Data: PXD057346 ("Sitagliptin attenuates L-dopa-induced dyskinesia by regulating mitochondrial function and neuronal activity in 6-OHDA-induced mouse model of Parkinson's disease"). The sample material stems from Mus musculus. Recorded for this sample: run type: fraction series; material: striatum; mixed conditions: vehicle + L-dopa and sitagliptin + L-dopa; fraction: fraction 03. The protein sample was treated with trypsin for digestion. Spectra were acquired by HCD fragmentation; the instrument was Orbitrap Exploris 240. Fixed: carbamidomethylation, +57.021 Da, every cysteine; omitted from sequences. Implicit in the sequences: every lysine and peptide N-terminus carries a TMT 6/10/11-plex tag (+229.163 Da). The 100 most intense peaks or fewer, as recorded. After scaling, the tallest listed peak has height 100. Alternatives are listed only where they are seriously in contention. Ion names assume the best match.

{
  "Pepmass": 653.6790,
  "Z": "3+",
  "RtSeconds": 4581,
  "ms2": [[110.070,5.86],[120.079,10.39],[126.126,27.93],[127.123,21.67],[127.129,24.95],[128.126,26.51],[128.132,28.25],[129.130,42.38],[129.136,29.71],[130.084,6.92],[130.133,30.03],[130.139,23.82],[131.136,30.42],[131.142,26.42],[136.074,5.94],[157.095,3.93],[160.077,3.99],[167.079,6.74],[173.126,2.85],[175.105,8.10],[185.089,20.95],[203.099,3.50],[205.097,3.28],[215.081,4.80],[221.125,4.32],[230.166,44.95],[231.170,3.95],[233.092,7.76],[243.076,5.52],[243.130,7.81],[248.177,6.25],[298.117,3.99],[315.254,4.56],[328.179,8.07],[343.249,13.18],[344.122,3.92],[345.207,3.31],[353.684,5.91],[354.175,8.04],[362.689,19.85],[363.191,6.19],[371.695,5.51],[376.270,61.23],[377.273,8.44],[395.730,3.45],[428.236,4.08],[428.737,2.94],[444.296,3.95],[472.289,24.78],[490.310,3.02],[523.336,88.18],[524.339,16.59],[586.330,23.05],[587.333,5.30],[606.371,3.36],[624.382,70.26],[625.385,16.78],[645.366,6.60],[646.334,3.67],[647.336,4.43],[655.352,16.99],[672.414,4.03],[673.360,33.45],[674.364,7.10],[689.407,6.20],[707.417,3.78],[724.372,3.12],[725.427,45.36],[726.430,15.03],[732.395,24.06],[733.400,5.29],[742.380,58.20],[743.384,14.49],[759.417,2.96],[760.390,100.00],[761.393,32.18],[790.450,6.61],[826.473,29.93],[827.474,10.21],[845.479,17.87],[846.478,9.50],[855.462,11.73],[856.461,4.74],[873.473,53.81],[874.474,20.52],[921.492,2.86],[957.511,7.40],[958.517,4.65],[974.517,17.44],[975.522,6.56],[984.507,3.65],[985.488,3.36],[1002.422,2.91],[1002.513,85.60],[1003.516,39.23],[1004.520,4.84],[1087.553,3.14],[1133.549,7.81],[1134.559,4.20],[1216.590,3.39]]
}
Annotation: y1 +K = 376.270, y2 +F = 523.336, y3 +T = 624.382, y4 +T = 725.427, y5 +T = 826.473, y6 +M = 957.511, b1 +L = 343.249, b2 +E = 472.289, b3 +N = 586.330, b4 +S = 673.360, b5 +S = 760.390, b6 +L = 873.473, b7 +E = 1002.513, b8 +M = 1133.549, y3-H2O = 606.371, y4-H2O = 707.417, b4-H2O = 655.352, b5-H2O = 742.380, b6-H2O = 855.462, b7-H2O = 984.507, b7-NH3 = 985.488, b9-H2O = 1216.590, a1 = 315.254, a2 = 444.296, a4 = 645.366, a5 = 732.395, a6 = 845.479, a7 = 974.517, internal TT-CO = 175.105, internal TT-H2O = 185.089, internal TT = 203.099, internal MT-CO = 205.097, internal MT-H2O = 215.081, internal MT = 233.092, internal LE = 243.130, F immonium = 120.079, cleaved tag = 230.166, reporter ion = 126.126, reporter ion = 127.123, reporter ion = 127.129, reporter ion = 128.126, reporter ion = 128.132, reporter ion = 129.130, reporter ion = 129.136, reporter ion = 130.133, reporter ion = 130.139, reporter ion = 131.136, reporter ion = 131.142, cleaved tag M+1 = 231.170, y1 M+1 = 377.273, y2 M+1 = 524.339, b3 M+1 = 587.333, y3 M+1 = 625.385, b4 M+1 = 674.364, y4 M+1 = 726.430, a5 M+1 = 733.400, b5-H2O M+1 = 743.384, b5 M+1 = 761.393, y5 M+1 = 827.474, a6 M+1 = 846.478, b6-H2O M+1 = 856.461, b6 M+1 = 874.474, y6 M+1 = 958.517, a7 M+1 = 975.522, b7 M+1 = 1003.516, b7 M+2 = 1004.520, b8 M+1 = 1134.559
Leading candidate: LENSSLEMTTTFK (0.99)
Molecular formula: C80[13C]8H145N17[15N]2O28S
Mass error: -14.5 ppm
Explained intensity: 90%
Bond coverage: 12 of 12
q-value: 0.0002
From protein: Thymocyte nuclear protein 1 (Thyn1, Q91YJ3)
Taxon: Mus musculus
Measured neutral mass: 1958.015 Da
Order not fixed by the main ion series: none